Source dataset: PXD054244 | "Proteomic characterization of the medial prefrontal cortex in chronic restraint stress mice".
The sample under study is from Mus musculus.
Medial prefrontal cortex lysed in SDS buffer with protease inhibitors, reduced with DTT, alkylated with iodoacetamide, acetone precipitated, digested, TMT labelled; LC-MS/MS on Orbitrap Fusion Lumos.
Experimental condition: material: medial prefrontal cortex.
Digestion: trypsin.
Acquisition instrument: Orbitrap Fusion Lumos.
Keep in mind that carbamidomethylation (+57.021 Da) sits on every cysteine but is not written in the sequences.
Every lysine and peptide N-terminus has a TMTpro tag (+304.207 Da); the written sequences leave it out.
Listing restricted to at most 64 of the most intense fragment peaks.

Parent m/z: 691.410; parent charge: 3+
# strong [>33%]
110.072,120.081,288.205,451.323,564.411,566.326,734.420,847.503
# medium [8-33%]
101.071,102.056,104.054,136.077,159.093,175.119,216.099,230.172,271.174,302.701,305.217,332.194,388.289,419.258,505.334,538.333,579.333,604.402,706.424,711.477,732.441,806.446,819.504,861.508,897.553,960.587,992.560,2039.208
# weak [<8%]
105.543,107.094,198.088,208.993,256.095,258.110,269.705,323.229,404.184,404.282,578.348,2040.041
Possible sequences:
  NFPALLNTGEFLK | 99%
Formula: C85[13C]14H156N18[15N]4O25
Monoisotopic mass: 2071.1963 Da
Bond coverage: 9 of 12
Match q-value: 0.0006
Organism: Mus musculus
Observed mass: 2071.208 Da
Annotation: b4 = 734.420, y1 = 451.323, imm F = 120.081, b5 = 847.503, b2 = 566.326, y2 = 564.411, y3 = 711.477, b1 = 419.258, cleaved tag = 305.217, a4 = 706.424, b6 = 960.587, NT internal = 216.099, imm E = 102.056, a2 = 538.333, y5 = 897.553, NT-H2O internal = 198.088